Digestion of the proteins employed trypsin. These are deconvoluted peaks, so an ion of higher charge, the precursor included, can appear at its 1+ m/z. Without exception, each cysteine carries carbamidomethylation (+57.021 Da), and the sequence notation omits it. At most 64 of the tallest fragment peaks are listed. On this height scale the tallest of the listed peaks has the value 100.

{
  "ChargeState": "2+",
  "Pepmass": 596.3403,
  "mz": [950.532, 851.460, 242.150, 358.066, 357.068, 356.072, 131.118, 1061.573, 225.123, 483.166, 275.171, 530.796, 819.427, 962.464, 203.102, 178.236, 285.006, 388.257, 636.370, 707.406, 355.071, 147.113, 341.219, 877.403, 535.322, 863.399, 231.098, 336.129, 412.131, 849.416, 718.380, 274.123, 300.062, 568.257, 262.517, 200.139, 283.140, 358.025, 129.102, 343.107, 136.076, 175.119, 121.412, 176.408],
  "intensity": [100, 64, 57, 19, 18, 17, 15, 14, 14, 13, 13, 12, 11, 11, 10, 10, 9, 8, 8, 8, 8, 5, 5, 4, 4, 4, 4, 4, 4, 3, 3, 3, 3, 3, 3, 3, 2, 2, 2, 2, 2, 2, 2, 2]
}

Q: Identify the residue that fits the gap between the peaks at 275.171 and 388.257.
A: Gap: 113.086 | Match: leucine or isoleucine (L/I) | Residue mass: 113.084

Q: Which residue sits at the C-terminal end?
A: Lysine [K].

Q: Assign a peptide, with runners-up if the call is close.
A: IQVGSATFIGAK
Chance of being right: 99%

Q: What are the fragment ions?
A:
| m/z | ion |
|---|---|
| 147.113 | y1 |
| 275.171 | y3 |
| 388.257 | y4 |
| 535.322 | y5 |
| 636.370 | y6 |
| 707.406 | y7 |
| 851.460 | y9 |
| 950.532 | y10 |
| 242.150 | b2 |
| 341.219 | b3 |
| 129.102 | y1-H2O |
| 200.139 | y2-H2O |
| 1061.573 | y11-NH3 |
| 530.796 | y11-H2O^2 |
| 225.123 | b2-NH3 |